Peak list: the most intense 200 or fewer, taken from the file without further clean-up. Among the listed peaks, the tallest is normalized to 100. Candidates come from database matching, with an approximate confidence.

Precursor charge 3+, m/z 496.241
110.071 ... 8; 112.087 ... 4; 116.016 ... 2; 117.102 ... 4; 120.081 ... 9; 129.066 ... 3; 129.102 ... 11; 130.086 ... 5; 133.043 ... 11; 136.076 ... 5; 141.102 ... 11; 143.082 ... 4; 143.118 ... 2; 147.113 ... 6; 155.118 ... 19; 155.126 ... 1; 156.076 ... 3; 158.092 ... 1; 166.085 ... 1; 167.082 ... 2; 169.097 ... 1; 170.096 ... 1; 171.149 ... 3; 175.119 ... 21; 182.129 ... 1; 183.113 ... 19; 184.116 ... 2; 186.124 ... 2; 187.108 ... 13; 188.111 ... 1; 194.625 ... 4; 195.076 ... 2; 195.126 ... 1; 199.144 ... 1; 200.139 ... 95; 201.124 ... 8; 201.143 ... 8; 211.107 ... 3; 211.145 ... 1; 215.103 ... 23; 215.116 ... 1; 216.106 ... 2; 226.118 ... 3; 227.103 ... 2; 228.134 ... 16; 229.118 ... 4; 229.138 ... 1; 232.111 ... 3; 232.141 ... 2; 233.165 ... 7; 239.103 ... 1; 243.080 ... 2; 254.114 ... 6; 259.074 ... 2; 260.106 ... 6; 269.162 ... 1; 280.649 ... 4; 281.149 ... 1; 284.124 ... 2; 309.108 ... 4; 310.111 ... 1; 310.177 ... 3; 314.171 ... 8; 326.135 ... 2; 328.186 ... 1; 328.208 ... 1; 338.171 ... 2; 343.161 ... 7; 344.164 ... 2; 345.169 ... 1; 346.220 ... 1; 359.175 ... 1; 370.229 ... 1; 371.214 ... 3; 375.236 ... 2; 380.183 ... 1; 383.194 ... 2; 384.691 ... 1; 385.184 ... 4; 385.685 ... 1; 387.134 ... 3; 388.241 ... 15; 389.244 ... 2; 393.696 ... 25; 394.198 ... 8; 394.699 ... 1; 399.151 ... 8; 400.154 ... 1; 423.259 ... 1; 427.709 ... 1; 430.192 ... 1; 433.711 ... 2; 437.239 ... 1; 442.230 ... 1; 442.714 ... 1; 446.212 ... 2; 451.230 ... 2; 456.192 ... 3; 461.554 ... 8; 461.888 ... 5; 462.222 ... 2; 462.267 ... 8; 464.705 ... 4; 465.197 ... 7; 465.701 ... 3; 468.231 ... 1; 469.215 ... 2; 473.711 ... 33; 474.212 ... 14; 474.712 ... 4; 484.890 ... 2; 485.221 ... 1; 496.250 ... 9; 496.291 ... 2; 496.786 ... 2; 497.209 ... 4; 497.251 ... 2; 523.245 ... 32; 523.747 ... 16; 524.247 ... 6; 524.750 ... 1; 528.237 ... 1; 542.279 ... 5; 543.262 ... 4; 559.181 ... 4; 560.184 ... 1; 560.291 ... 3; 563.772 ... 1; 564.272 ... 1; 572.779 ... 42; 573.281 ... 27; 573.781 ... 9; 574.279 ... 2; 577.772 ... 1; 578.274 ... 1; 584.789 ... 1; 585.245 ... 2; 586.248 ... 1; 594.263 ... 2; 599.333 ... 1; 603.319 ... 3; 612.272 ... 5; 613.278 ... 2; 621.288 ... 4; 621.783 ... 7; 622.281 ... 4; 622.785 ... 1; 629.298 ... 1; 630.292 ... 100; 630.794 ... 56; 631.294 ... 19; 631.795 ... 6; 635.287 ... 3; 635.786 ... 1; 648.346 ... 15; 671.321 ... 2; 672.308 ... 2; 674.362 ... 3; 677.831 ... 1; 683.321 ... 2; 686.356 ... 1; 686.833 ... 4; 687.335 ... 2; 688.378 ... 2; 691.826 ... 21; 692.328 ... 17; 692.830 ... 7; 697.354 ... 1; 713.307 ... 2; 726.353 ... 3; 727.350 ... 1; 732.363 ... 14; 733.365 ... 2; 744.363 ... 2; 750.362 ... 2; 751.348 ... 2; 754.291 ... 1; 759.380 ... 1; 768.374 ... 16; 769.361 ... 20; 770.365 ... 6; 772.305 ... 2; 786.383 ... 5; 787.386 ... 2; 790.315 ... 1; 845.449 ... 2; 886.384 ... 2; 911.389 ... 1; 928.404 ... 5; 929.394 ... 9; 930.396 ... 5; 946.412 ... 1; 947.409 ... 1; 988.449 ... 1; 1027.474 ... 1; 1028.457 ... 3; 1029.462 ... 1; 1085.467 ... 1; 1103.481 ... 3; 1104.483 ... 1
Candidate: NIDVVC[Carbamidomethyl]PEGDGRR
Match confidence: 99%
Intensity explained: 69% | Bonds covered: 9 of 12 | Protein's organism: Achromobacter lyticus | Precursor neutral mass: 1485.701 Da | Specificity: one end was not made by the enzyme
Peak identities:
mz,ion
112.087,R-NH3 immonium
133.043,C(cam) immonium
158.092,y1-NH3
171.149,internal VV-CO
175.119,y1
187.108,internal DV-CO
188.111,internal DV-CO 13C
194.625,y3(2+)
195.126,y3(2+) 13C
199.144,internal VV
200.139,a2
201.124,internal ID-CO
201.143,a2 13C
211.107,b2-NH3
215.103,internal DV
216.106,internal DV 13C
227.103,internal PE
228.134,b2
229.118,internal ID
229.138,b2 13C
232.111,internal VC[Carbamidomethyl]-CO
260.106,internal VC[Carbamidomethyl]
280.649,y5(2+)
281.149,y5(2+) 13C
284.124,internal PEG
314.171,internal DVV
326.135,b3-NH3
328.186,internal IDV
343.161,b3
344.164,b3 13C
359.175,internal VVC[Carbamidomethyl]
370.229,y3-H2O
371.214,y3-NH3
384.691,y7-H2O(2+)
385.184,y7-NH3(2+)
385.685,y7-NH3(2+) 13C
387.134,internal C[Carbamidomethyl]PE
388.241,y3
389.244,y3 13C
393.696,y7(2+)
394.198,y7(2+) 13C
394.699,y7(2+) 13C2
399.151,internal PEGD
400.154,internal PEGD 13C
442.230,b4
464.705,y8-H2O(2+)
465.197,y8-NH3(2+)
465.701,y8-NH3(2+) 13C
473.711,y8(2+)
474.212,y8(2+) 13C
474.712,y8(2+) 13C2
523.245,y9(2+)
523.747,y9(2+) 13C
524.247,y9(2+) 13C2
524.750,y9(2+) 13C3
542.279,y5-H2O
543.262,y5-NH3
560.291,y5
563.772,y10-H2O(2+)
564.272,y10-NH3(2+)
572.779,y10(2+)
573.281,y10(2+) 13C
573.781,y10(2+) 13C2
574.279,y10(2+) 13C3
612.272,internal PEGDGR
613.278,internal PEGDGR 13C
621.288,y11-H2O(2+)
621.783,y11-NH3(2+)
622.281,y11-NH3(2+) 13C
622.785,y11-NH3(2+) 13C2
630.292,y11(2+)
630.794,y11(2+) 13C
631.294,y11(2+) 13C2
631.795,y11(2+) 13C3
671.321,y6-H2O
672.308,y6-NH3
677.831,y12-H2O(2+)
683.321,b6-H2O
686.833,y12(2+)
687.335,y12(2+) 13C
768.374,y7-H2O
769.361,y7-NH3
770.365,y7-NH3 13C
786.383,y7
787.386,y7 13C
928.404,y8-H2O
929.394,y8-NH3
930.396,y8-NH3 13C
946.412,y8
947.409,y8 13C
1027.474,y9-H2O
1028.457,y9-NH3
1029.462,y9-NH3 13C

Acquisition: The peptides result from digestion with trypsin. MS instrument: Orbitrap Exploris 480 | fragmentation: HCD.